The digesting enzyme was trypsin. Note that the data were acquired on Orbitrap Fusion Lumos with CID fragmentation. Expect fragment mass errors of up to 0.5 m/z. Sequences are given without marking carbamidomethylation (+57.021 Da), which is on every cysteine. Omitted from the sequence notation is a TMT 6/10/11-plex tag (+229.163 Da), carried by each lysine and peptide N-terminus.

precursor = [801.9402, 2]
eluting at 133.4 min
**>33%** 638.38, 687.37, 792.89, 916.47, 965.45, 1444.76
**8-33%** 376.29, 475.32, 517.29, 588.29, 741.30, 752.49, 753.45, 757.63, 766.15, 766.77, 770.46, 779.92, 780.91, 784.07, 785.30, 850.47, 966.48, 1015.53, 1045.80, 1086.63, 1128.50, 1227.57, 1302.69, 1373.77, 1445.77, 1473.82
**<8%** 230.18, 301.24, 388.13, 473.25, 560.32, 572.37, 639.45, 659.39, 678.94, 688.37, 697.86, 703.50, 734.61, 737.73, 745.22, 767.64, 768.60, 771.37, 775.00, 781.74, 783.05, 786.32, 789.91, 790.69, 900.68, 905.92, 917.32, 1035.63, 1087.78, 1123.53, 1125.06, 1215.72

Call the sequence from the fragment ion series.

Precursor m/z 801.9402 at 2+ works out to 1601.866 Da neutral mass.

y fragments, read from the C-terminus, starting with one water and one proton (19.018):
y1 376.29: +357.27 = K(+229.16)
y2 475.32: +99.03 = V
y3 638.38: +163.06 = Y
y4 753.45: +115.07 = D
y5 916.47: +163.02 = Y
y6 1015.53: +99.06 = V
y7 1086.63: +71.10 = A
y8 1215.72: +129.09 = E
y9 1302.69: +86.97 = S
Gap between the last y ion and the whole peptide (MH+): 300.18 = A with the terminal +229.16

For the b series, read from the N-terminus and start from a proton (1.007):
b1 301.24: +300.23 = A with the terminal +229.16
b2 388.13: +86.89 = S
b3 517.29: +129.16 = E
b4 588.29: +71.00 = A
b5 687.37: +99.08 = V
b6 850.47: +163.10 = Y
b7 965.45: +114.98 = D
b8 1128.50: +163.05 = Y
b9 1227.57: +99.07 = V
Last b ion to whole peptide (MH+, less water): 357.29 = K(+229.16)

The spectrum matches ASEAVYDYVK, whose calculated mass is 1601.871 Da.

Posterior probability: 99%
Peak labels:
  301.24 b1
  376.29 y1
  388.13 b2
  475.32 y2
  517.29 b3
  560.32 a4
  588.29 b4
  638.38 y3
  639.45 y3 13C
  659.39 a5
  687.37 b5
  688.37 b5 13C
  753.45 y4
  792.89 p-18(2+)
  850.47 b6
  916.47 y5
  917.32 y5 13C
  965.45 b7
  966.48 b7 13C
  1015.53 y6
  1086.63 y7
  1087.78 y7 13C
  1128.50 b8
  1215.72 y8
  1227.57 b9
  1302.69 y9